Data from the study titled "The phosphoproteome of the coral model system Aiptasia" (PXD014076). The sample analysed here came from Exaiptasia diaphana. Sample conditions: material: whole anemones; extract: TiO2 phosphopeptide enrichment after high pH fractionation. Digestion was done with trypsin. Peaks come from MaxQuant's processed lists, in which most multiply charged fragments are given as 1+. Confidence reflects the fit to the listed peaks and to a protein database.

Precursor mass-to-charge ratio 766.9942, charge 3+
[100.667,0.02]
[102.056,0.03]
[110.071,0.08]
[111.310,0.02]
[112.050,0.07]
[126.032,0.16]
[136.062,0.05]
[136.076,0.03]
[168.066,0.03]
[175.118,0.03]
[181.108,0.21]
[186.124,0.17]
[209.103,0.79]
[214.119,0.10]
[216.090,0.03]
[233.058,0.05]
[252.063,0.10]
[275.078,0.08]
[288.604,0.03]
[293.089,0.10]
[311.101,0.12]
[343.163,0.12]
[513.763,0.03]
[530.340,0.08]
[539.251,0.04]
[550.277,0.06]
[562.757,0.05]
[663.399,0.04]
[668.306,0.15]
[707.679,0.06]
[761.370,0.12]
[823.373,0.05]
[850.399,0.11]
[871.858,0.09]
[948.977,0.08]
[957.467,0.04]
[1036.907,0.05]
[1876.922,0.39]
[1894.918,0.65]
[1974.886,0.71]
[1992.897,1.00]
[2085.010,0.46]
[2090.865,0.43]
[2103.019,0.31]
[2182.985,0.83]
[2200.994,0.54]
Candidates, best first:
* HAPPFHYSS[Phospho]APNS[Phospho]TDKLNR [very low, 35%]
* HAPPFHYS[Phospho]SAPNS[Phospho]TDKLNR [very low, 25%]
* HAPPFHYSS[Phospho]APNST[Phospho]DKLNR [very low, 15%]
* HAPPFHYS[Phospho]SAPNST[Phospho]DKLNR [very low, 10%]
The site of the modification is ambiguous.
Observed mass: 2297.961 Da
Fragment assignments for the first candidate:
175.118,y1
530.340,y4
562.757,y9++
2090.865,y17
209.103,b2
550.277,b5
850.399,b7
1992.897,y17-H3PO4
539.251,b10-H3PO4++
181.108,a2
110.071,imm. H
136.076,imm. Y